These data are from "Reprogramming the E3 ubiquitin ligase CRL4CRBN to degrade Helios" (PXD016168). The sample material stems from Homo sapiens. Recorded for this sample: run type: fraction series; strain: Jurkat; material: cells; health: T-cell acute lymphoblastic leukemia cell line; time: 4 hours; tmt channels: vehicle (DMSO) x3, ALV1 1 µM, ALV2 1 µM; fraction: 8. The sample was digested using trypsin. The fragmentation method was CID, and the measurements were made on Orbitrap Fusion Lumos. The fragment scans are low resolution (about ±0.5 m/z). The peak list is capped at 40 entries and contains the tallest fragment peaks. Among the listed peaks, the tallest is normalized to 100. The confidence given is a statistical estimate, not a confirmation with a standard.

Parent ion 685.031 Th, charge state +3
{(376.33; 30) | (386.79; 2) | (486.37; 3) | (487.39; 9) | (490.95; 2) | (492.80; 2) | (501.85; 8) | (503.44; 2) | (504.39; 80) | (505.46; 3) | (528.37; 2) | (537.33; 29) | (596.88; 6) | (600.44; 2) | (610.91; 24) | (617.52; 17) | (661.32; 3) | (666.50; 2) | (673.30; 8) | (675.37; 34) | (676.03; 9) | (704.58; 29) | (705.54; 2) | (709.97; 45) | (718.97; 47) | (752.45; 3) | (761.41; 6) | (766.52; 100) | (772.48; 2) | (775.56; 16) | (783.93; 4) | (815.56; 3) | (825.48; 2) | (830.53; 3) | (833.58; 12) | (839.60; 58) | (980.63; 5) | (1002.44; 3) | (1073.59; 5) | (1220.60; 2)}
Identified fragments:
y1: 376.33
b4++: 386.79
y2-H2O: 486.37
y2-NH3: 487.39
b6-H2O++: 492.80
b6++: 501.85
y2: 504.39
y2 iso1: 505.46
b7-H2O++: 528.37
b7++: 537.33
y3-NH3: 600.44
b8++: 610.91
y3: 617.52
b9-H2O++: 666.50
b9++: 675.37
y4: 704.58
y4 iso1: 705.54
b10-H2O++: 709.97
b10++: 718.97
b11-H2O++: 766.52
b4: 772.48
b11++: 775.56
y5-H2O: 815.56
b12-H2O++: 830.53
y5: 833.58
b12++: 839.60
y6: 980.63
b6: 1002.44
b7: 1073.59
b8: 1220.60
Peptide: (+229.16)-QHNYTEAFESLQK(+229.16)
Estimated confidence: near certain
Formula: C86[13C]8H143N21[15N]2O28 | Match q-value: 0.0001 | Measured neutral mass: 2052.071 Da | Order not shown by the fragments: Q1-Y4, T5-E6